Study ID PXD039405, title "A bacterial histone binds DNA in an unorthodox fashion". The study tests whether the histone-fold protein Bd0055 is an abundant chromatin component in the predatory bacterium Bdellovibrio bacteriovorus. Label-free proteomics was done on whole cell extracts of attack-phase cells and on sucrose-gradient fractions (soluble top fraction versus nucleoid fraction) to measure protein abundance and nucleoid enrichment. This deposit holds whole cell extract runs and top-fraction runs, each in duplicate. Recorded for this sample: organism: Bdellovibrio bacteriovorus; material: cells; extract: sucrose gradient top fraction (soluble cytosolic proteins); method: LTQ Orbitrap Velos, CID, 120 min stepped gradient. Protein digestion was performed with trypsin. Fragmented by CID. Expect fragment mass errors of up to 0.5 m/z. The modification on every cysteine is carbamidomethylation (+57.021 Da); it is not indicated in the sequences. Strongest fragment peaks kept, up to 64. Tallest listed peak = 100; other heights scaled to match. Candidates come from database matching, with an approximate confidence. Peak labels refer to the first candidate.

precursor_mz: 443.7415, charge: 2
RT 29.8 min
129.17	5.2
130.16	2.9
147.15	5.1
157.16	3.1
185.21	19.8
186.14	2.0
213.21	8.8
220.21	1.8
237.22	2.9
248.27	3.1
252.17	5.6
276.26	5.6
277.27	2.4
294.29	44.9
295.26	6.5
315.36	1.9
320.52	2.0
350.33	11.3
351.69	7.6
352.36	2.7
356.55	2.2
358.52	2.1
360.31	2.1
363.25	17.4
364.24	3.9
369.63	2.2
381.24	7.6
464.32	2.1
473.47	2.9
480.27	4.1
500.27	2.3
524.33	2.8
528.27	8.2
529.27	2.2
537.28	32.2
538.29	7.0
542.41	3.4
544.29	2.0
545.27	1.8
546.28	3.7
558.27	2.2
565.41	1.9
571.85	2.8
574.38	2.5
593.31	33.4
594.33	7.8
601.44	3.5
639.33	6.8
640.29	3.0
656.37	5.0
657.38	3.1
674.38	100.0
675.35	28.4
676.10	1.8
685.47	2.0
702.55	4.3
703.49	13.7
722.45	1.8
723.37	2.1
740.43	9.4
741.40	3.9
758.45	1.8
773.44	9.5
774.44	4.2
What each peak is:
| m/z | ion |
|---|---|
| 147.15 | y(1) |
| 294.29 | y(2) |
| 537.28 | y(4) |
| 674.38 | y(5) |
| 773.44 | y(6) |
| 213.21 | b(2) |
| 350.33 | b(3) |
| 464.32 | b(4) |
| 593.31 | b(5) |
| 740.43 | b(6) |
| 129.17 | y(1)-H2O |
| 276.26 | y(2)-H2O |
| 656.37 | y(5)-H2O |
| 722.45 | b(6)-H2O |
| 723.37 | b(6)-NH3 |
| 185.21 | a(2) |
| 538.29 | y(4) M+1 |
| 594.33 | b(5) M+1 |
| 675.35 | y(5) M+1 |
| 741.40 | b(6) M+1 |
| 774.44 | y(6) M+1 |
Call: IVHNEFK
Match probability: 95%
Chemical formula: C41H63N11O11 | Precursor mass error: -2.7 ppm | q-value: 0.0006 | Protein match: ATP synthase gamma chain (atpG, Q6MGM6) | Residues: 170-176 | Organism: Bdellovibrio bacteriovorus | Neutral mass: 885.468 Da